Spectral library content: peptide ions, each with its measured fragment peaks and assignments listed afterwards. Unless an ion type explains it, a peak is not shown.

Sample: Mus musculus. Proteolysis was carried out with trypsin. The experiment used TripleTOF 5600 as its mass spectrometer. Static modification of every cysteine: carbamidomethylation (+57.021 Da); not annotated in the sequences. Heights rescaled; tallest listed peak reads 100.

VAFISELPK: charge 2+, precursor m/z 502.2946
143.118 Th, 29 "a2"
171.110 Th, 12 "b2"
244.164 Th, 23 "y2"
417.242 Th, 12 "y7(2+)"
573.321 Th, 90 "y5"
686.415 Th, 47 "y6"
833.489 Th, 100 "y7"
904.518 Th, 52 "y8"
Confidence in the match: 0.99

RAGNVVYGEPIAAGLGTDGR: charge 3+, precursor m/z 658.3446
211.143 Th, 17 "PI internal"
232.137 Th, 9 "y2"
597.343 Th, 43 "b6"
618.333 Th, 9 "y6"
675.350 Th, 100 "y7"
732.411 Th, 9 "a7"
746.385 Th, 43 "y8"
760.412 Th, 40 "b7"
817.419 Th, 65 "b8"
930.512 Th, 9 "y10"
946.474 Th, 93 "b9"
1027.544 Th, 45 "y11"
1043.540 Th, 13 "b10"
1156.603 Th, 13 "b11"
Confidence in the match: 0.99

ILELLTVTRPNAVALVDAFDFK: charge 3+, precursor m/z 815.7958
199.184 Th, 20 "a2"
215.137 Th, 23 "LT internal"
294.183 Th, 50 "y2"
356.220 Th, 49 "b3"
409.211 Th, 33 "y3"
439.245 Th, 10 "RPNA internal"
538.265 Th, 6 "y4-H2O"
627.314 Th, 15 "y5"
742.343 Th, 23 "y6"
841.408 Th, 20 "y7"
932.502 Th, 100 "y17(2+)"
954.487 Th, 10 "y8"
989.040 Th, 33 "y18(2+)"
1025.521 Th, 26 "y9"
1039.651 Th, 16 "b9"
1110.109 Th, 36 "y20(2+)"
1232.734 Th, 8 "b11-H2O"
1562.834 Th, 13 "y14"
1663.891 Th, 26 "y15"
Confidence in the match: 0.99

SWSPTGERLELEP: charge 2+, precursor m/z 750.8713
227.102 Th, 19 "y2-H2O"
246.124 Th, 19 "a2"
274.117 Th, 16 "b2"
463.235 Th, 6 "y8-NH3(2+)"
541.276 Th, 6 "PTGER internal"
570.808 Th, 7 "y10(2+)"
614.322 Th, 6 "y11(2+)"
1014.512 Th, 6 "b9"
1025.525 Th, 15 "y9-H2O"
1043.544 Th, 6 "y9"
1140.600 Th, 48 "y10"
1143.543 Th, 13 "b10"
1227.634 Th, 16 "y11"
1385.698 Th, 100 "b12"
Confidence in the match: 0.99

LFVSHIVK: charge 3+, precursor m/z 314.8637
110.072 Th, 8 "imm. H"
130.088 Th, 8 "y1-NH3"
147.115 Th, 7 "y1"
233.163 Th, 17 "a2"
246.179 Th, 8 "y2"
251.151 Th, 7 "HI internal"
292.185 Th, 8 "y5(2+)"
338.184 Th, 32 "SHI internal"
359.267 Th, 9 "y3"
437.252 Th, 27 "VSHI internal"
471.241 Th, 10 "FVSH internal"
496.323 Th, 20 "y4"
565.349 Th, 2 "y5-H2O"
566.337 Th, 4 "y5-NH3"
583.352 Th, 100 "y5"
682.431 Th, 25 "y6"
829.504 Th, 45 "y7"
Confidence in the match: 0.99